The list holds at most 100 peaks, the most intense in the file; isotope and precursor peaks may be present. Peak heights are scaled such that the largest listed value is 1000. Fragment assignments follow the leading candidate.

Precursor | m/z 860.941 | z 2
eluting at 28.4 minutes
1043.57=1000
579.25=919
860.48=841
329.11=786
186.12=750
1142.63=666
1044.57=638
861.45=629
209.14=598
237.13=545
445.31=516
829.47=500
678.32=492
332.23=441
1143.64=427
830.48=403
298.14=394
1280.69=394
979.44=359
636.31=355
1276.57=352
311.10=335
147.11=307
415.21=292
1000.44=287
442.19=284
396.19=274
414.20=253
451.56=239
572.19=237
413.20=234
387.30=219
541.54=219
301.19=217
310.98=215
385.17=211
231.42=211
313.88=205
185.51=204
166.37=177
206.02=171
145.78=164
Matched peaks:
147.11: y1 +K
332.23: y3 +GK
445.31: y4 +I
829.47: y8
1043.57: y10 +VD
1142.63: y11 +V
329.11: b3 +(+42.01)-DNG
442.19: b4 +I
579.25: b5 +H
678.32: b6 +V
979.44: b9 +VDS
1276.57: b12 +PAE
311.10: b3-H2O
186.12: internal GK
209.14: internal HV-CO
237.13: internal HV
298.14: internal PAE
385.17: internal SPAE
830.48: y8 M+1
1044.57: y10 M+1
1143.64: y11 M+1
ID: (+42.01)-DNGIHVVDSPAEIGKK
Match probability: 85%
Other possibilities: none
Mods: acetylation on the N-terminus
Formula: C74H121N21O26
Monoisotopic mass: 1719.8792 Da
Cleavages seen: 9 of 15
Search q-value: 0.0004
Species: Flavobacterium johnsoniae
Neutral mass: 1719.867 Da
Order not fixed by the main ion series: D1-G3, V7-D8, P10-E12, G14-K15

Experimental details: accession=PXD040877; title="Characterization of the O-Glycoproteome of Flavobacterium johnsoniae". Taxonomy: Flavobacterium johnsoniae UW101. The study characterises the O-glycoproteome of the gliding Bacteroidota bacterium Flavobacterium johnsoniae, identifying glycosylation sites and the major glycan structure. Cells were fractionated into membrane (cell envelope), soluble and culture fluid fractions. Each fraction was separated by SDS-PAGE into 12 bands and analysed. Sample details: strain: UW101; material: soluble fraction; extract: SDS-PAGE gel bands, trypsin digest. The protein sample was treated with trypsin for digestion. Spectrometer: Orbitrap Fusion Lumos.